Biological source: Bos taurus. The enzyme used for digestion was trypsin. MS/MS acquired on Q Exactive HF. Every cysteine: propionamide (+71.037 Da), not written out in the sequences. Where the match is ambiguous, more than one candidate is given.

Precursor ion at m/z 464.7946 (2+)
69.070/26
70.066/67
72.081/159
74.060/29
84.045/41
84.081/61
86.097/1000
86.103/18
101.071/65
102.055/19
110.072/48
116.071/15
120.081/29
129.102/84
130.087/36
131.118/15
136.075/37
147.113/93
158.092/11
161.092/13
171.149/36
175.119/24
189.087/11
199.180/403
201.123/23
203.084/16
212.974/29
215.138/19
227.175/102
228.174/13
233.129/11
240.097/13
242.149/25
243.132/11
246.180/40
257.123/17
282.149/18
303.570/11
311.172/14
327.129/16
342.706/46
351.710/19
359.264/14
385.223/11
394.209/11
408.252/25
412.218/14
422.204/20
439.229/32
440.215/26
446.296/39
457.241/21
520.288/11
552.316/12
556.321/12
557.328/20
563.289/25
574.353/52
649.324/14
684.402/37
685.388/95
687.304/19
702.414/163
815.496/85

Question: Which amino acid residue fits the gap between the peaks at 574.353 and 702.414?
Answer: It works out to 128.061, which fits glutamine (Q) (residue mass 128.059).

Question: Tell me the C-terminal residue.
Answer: Lysine, K.

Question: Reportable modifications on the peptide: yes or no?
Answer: None.

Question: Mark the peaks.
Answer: y1 +K = 147.113 | y2 +V = 246.180 | y3 +I = 359.264 | y4 +S = 446.296 | y5 +Q = 574.353 | y6 +Q = 702.414 | y6++ = 351.710 | y7 +L = 815.496 | y7++ = 408.252 | b2 +IL = 227.175 | y1-H2O = 129.102 | y1-NH3 = 130.087 | y4-NH3++ = 215.138 | y5-NH3 = 557.328 | y6-H2O = 684.402 | y6-NH3 = 685.388 | y6-H2O++ = 342.706 | b5-H2O = 552.316 | a2 = 199.180 | int(SI) = 201.123 | int(LQ) = 242.149 | int(QQ) = 257.123 | int(LQQS) = 457.241 | immonium V = 72.081 | immonium Q-NH3 = 84.045 | immonium K-NH3 = 84.081 | immonium L/I = 86.097 | immonium Q = 101.071

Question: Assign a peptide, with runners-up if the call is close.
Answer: ILQQSIVK
ID confidence: secure, 99%

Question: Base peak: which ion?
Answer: It is immonium L/I at m/z 86.097: the immonium ion of leucine or isoleucine.

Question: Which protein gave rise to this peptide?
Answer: Phosducin-like protein 3 (PDCL3, Q0VCW8), residues 40 to 47.

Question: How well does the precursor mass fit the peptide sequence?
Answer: The theoretical value, m/z 464.7949, yields a relative error of -0.7 ppm.

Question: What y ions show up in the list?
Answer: y1, y2, y3, y4, y5, y6 and y7.